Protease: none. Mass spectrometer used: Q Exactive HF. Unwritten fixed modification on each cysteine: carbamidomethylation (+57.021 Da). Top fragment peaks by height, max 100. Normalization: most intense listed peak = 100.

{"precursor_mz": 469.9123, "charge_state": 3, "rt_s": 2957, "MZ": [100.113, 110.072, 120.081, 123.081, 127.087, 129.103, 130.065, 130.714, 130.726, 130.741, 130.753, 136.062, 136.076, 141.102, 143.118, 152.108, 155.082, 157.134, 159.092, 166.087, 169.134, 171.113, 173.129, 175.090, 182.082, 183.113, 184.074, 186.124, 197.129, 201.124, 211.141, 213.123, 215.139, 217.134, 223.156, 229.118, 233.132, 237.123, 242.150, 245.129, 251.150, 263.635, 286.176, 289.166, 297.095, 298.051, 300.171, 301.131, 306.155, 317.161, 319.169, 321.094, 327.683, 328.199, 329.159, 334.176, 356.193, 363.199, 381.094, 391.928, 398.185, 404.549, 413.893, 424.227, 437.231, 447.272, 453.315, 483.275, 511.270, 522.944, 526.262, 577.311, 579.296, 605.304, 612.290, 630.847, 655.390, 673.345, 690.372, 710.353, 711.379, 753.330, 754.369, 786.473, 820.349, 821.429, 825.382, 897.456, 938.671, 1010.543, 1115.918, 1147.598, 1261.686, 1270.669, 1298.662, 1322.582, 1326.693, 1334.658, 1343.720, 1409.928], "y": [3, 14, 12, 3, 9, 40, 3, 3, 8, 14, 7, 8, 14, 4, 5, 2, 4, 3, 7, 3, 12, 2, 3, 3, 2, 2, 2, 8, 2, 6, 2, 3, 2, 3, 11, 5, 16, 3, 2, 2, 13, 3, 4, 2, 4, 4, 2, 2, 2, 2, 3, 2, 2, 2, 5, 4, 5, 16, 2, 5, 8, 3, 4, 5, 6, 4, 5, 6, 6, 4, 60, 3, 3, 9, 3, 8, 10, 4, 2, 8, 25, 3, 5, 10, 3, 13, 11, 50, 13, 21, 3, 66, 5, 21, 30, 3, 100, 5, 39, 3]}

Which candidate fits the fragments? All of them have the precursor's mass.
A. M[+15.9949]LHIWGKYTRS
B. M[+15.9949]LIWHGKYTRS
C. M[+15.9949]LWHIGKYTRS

Choice A, M[+15.9949]LHIWGKYTRS. How many b and y ions does each candidate match? 13 for A, 9 for B and 9 for C.

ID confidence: confident, 99%
Peak identities:
- 1147.60: y_9
- 526.26: y_4
- 897.46: y_7
- 711.38: y_6
- 1010.54: y_8
- 363.20: y_3
- 233.13: a_2
- 110.07: immonium H
- 136.08: immonium Y
- 630.85: y_10 2+
- 398.19: b_3
- 159.09: immonium W
- 483.28: a_4
- 511.27: b_4
- 437.23: int(HIW)
- 356.19: y_6 2+
- 754.37: b_6
- 447.27: b_4-CH4SO
- 263.64: y_4 2+
- 319.17: y_5-NH3 2+
- 327.68: y_5 2+
- 197.13: b_2-CH4SO
- 690.37: b_6-CH4SO